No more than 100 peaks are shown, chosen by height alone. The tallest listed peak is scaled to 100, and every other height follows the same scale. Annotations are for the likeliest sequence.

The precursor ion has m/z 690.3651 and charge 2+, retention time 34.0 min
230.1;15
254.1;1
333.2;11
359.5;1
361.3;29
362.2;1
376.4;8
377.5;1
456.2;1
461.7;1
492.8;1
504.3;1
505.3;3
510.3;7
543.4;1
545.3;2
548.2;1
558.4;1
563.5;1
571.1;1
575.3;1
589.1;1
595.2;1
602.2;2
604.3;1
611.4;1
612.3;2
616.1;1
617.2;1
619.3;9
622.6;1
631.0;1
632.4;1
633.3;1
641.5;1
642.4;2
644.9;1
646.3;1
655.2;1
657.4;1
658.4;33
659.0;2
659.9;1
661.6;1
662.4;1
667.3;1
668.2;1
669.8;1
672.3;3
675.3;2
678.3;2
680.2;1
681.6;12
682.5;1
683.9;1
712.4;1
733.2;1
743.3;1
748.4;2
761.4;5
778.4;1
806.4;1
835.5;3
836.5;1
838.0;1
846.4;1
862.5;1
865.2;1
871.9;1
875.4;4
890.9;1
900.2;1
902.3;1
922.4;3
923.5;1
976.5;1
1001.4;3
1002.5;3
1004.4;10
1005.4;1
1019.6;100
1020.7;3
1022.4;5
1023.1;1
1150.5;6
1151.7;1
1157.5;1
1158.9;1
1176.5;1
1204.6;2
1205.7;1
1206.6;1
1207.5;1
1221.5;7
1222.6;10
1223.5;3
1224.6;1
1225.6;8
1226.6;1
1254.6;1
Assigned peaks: 333.2 a1, 361.3 b1, 362.2 b1 isotope, 376.4 y1, 377.5 y1 isotope, 505.3 y2, 510.3 y7++, 545.3 b3, 619.3 y3, 681.6 precursor-H2O++, 761.4 b5, 835.5 y5, 836.5 y5 isotope, 875.4 b6, 922.4 y6, 923.5 y6 isotope, 1001.4 y7-H2O, 1002.5 y7-NH3, 1004.4 b7, 1005.4 b7 isotope, 1019.6 y7, 1020.7 y7 isotope
First choice: (tmt)-MPSSENEK(tmt)
Estimated confidence: 99%
Modified residues: a TMT 6/10/11-plex tag on the N-terminus and a TMT 6/10/11-plex tag on K8 | Calculated mass: 1378.7168 Da | Mass error: -0.8 ppm | Protein: Intersectin-2 (ITSN2, Q9NZM3) | Residues: 816-823 | Organism: Homo sapiens

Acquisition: The sample analysed here came from Homo sapiens. Conditions of this sample: fraction: 18. Proteolysis was carried out with trypsin. Spectra were acquired by CID fragmentation; the instrument was Orbitrap Fusion Lumos. The fragment scans are low resolution (about ±0.5 m/z).